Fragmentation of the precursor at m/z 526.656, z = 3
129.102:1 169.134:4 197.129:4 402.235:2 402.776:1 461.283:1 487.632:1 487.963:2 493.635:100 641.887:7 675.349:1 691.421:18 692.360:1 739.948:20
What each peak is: 129.102 y1-H2O, 169.134 a2, 197.129 b2, 402.235 y4, 461.283 y12^3, 493.635 y13^3, 641.887 y11^2, 675.349 y6, 691.421 y12^2, 739.948 y13^2
Rank 1: VPVLRPLKC[Carbamidomethyl]IPASK
How sure: 0.90
Elemental formula: C72H128N20O17S; Residues the ladder does not order: L4-K8, C9-I10, P11-K14

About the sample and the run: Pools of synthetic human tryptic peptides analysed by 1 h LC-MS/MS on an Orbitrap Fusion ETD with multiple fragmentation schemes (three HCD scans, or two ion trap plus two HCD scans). The sample: run type: standard. Dissociation method: HCD. Origin: chemical peptide synthesis.